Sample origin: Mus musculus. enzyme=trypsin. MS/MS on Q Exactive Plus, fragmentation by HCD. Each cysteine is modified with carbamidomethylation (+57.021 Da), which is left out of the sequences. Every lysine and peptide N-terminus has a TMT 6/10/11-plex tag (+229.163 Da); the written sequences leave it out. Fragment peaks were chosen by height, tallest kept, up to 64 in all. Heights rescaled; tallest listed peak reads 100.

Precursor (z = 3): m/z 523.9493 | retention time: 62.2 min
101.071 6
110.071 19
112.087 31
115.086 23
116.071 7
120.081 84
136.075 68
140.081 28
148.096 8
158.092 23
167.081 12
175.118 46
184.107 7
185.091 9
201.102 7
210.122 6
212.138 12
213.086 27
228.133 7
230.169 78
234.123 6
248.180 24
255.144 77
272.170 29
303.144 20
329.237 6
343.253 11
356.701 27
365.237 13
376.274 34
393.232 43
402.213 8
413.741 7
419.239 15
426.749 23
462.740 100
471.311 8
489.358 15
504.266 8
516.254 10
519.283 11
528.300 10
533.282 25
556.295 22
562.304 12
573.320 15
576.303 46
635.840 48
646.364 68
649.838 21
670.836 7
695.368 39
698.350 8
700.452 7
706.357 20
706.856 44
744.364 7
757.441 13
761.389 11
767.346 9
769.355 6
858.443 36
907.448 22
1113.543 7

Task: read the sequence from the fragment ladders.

For precursor m/z 523.9493 and charge 3+: neutral mass 1568.826 Da.

For the y series, read from the C-terminus and start from water plus a proton (19.018):
y1 175.118: +156.100 = R
y2 272.170: +97.052 = P
y3 419.239: +147.069 = F
y4 533.282: +114.043 = N
y5 646.364: +113.082 = L/I
y6 761.389: +115.025 = D
y7 858.443: +97.054 = P
Delta (MH+ - last y): 711.39 = a gap, not read here

b ladder from the N-terminus, baseline proton = 1.007:
b1 393.232: +392.225 = Y with the terminal +229.16
b2 556.295: +163.063 = Y

b 556.295 plus y 858.443 differs from the neutral mass plus two protons by 156.10 = R

So the match is YYRPDLNFPR, and its mass works out to 1568.830 Da. The steps do not tell L from I, so the letters chosen there are not shown by the ladders.

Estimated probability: 99%
Annotated peaks: Imm-R-NH3 at 112.087, Imm-F at 120.081, Imm-Y at 136.075, y1-NH3 at 158.092, y1 at 175.118, internal PD-CO at 185.091, y3²⁺ at 210.122, internal PD at 213.086, internal LN at 228.133, intact tag at 230.169, y2-NH3 at 255.144, y2 at 272.170, b3²⁺ at 356.701, a1 at 365.237, b1 at 393.232, y3-NH3 at 402.213, y3 at 419.239, b5²⁺ at 462.740, y4-NH3 at 516.254, b6²⁺ at 519.283, a2 at 528.300, y4 at 533.282, b2 at 556.295, b7²⁺ at 576.303, y5 at 646.364, b8²⁺ at 649.838, b3-NH3 at 695.368, y6-NH3 at 744.364, y6 at 761.389, y7 at 858.443, b5-NH3 at 907.448